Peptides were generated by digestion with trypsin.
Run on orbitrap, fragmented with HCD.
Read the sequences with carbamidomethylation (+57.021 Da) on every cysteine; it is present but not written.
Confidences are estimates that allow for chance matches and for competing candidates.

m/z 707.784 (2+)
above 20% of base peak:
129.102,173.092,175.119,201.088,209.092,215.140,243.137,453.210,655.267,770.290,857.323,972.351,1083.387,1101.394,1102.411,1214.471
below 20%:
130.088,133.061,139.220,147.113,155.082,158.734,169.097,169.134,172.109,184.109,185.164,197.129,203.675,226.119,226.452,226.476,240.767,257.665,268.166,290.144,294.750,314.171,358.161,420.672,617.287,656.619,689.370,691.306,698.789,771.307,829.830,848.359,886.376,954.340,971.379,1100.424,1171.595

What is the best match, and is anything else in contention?
AEIEN(deam)SDSDYDR
P(correct): 0.99
Could also be: none found

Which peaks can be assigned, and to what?
mz,ion
173.092,a2
175.119,y1
201.088,b2
290.144,y2
314.171,b3
358.161,int(IEN(deam))
453.210,y3
655.267,y5
698.789,precursor-H2O 2+
770.290,y6
857.323,y7
954.340,y8-H2O
972.351,y8
1083.387,y9-H2O
1101.394,y9
1214.471,y10

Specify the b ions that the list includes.
b2 and b3.

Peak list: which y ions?
y1, y2, y3, y5, y6, y7, y8, y9 and y10.

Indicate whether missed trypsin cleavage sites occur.
None present.

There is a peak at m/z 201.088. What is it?
The ion b2 gives the peak at m/z 201.088; it corresponds to the first 2 residues (AE), charge 1+.